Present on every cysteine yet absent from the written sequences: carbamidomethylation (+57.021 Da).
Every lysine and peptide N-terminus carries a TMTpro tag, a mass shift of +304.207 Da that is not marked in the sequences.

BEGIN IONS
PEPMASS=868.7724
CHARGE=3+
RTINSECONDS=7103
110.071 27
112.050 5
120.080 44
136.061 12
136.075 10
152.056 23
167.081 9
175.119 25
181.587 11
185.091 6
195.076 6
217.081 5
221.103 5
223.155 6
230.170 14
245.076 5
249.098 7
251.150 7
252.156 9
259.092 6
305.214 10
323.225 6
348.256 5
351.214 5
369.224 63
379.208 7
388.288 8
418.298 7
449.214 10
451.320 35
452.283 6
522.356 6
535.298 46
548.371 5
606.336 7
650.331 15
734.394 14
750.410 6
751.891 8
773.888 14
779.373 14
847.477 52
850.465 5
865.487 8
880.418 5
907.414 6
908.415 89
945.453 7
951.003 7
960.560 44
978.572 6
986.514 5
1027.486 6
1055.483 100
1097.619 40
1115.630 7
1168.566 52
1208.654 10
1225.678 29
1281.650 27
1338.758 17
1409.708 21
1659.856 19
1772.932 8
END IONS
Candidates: {"TEDEEFLIQHLLQAPS[Phospho]PPR": "high, 99%"}
Modified residues: phosphorylation on S16
Calculated monoisotopic mass: 2603.2957 Da
Mass error: -0.1 ppm
Matched intensity: 77%
Protein match: Proline-rich protein 12 (Prr12, E9PYL2)
Protein positions: 633-651
Order not shown by the fragments: T1-E2, P15-S16
Peak identities: 175.12 y1; 369.22 y3; 945.45 y8; 535.30 b2; 650.33 b3; 779.37 b4; 908.42 b5; 1055.48 b6; 1168.57 b7; 1281.65 b8; 1409.71 b9; 773.89 b10^2; 1659.86 b11; 1772.93 b12; 951.00 b13^2; 986.51 b14^2; 351.21 y3-H2O; 606.34 y6-H3PO4; 734.39 y7-H3PO4; 847.48 y8-H3PO4; 960.56 y9-H3PO4; 1097.62 y10-H3PO4; 1225.68 y11-H3PO4; 1338.76 y12-H3PO4; 880.42 a5; 1027.49 a6; 217.08 ED-CO internal; 223.16 HL-CO internal; 245.08 ED internal; 251.15 HL internal; 259.09 EE internal; 379.21 IQH internal; 110.07 imm(H); 120.08 imm(F); 305.21 intact tag

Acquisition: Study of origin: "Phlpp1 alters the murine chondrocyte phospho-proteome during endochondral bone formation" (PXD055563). Biological source: Mus musculus. Sample details: material: chondrocytes; extract: phosphopeptide enriched (Fe-NTA); fraction: 07. Protease for the digest: trypsin. These spectra were measured on Orbitrap Fusion Lumos.